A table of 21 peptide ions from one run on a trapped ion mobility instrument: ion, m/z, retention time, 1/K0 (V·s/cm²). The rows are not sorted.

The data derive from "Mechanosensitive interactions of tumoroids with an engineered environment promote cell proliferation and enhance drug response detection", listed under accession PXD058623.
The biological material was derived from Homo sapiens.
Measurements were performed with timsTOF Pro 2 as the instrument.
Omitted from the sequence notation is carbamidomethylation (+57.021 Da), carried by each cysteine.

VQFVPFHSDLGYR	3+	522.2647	30.4	0.827
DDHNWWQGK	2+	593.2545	19.9	0.848
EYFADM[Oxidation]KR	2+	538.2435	9.2	0.846
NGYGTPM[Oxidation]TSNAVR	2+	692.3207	10.5	0.914
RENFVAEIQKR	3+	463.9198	14.9	0.762
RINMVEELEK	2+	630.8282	21.1	0.901
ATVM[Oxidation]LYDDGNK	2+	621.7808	15.6	0.881
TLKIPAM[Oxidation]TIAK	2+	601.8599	18.1	0.912
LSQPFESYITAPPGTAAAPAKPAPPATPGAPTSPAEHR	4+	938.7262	29.6	1.069
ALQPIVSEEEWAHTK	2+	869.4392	26.5	1.126
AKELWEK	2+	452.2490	12.3	0.762
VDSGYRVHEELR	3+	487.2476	10.7	0.777
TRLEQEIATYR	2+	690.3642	19.4	0.933
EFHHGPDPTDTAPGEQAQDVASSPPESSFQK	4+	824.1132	18.8	0.883
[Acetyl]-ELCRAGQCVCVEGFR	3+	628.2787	19.8	0.808
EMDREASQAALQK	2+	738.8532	9.5	1.016
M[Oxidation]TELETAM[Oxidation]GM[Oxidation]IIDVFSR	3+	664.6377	38.5	0.899
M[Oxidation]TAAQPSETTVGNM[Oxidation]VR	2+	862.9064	11.8	1.032
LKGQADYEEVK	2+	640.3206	9.3	0.921
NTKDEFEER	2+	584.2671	7.7	0.853
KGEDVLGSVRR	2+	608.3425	10.9	0.896